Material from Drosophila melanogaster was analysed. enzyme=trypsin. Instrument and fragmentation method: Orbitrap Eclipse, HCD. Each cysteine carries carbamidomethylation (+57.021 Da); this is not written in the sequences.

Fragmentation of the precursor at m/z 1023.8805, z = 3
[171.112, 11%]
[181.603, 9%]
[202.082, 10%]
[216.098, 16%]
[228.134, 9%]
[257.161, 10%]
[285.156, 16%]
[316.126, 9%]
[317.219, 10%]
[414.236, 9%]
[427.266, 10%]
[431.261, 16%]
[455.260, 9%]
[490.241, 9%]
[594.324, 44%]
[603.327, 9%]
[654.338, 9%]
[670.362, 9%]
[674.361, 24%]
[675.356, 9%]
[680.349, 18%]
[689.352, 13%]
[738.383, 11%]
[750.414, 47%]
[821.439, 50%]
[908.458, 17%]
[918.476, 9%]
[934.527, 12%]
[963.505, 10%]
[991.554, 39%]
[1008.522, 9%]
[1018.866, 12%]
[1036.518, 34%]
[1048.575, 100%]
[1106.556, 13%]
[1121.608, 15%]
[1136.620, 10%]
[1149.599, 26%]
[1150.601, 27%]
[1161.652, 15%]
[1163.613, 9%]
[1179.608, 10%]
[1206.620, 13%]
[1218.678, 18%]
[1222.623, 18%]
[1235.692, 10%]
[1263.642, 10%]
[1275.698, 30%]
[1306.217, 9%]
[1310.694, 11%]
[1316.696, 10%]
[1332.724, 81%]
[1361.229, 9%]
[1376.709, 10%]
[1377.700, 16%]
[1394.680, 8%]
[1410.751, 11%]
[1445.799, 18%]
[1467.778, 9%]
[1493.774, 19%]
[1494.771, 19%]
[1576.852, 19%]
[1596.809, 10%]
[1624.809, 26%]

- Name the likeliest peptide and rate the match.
  GRFELAFSQIGTSVMIGGGIGGLAGVYNGLK
How sure: 0.99

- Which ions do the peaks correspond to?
    317.22 y3
  431.26 y4
  594.32 y5
  750.41 y7
  934.53 y9
  991.55 y10
  1048.58 y11
  1161.65 y12
  1218.68 y13
  1275.70 y14
  1332.72 y15
  1445.80 y16
  1576.85 y17
  490.24 b4
  603.33 b5
  674.36 b6
  821.44 b7
  908.46 b8
  1036.52 b9
  1149.60 b10
  1206.62 b11
  654.34 b12++
  1394.68 b13
  1493.77 b14
  1624.81 b15
  414.24 y4-NH3
  1376.71 b13-H2O
  689.35 b13-NH3++
  738.38 b14-H2O++
  1008.52 a9
  1121.61 a10
  1596.81 a15
  171.11 int(IG)
  216.10 int(SQ)
  228.13 int(IGG)
  285.16 int(NGL)
  1150.60 b10 iso1
  1494.77 b14 iso1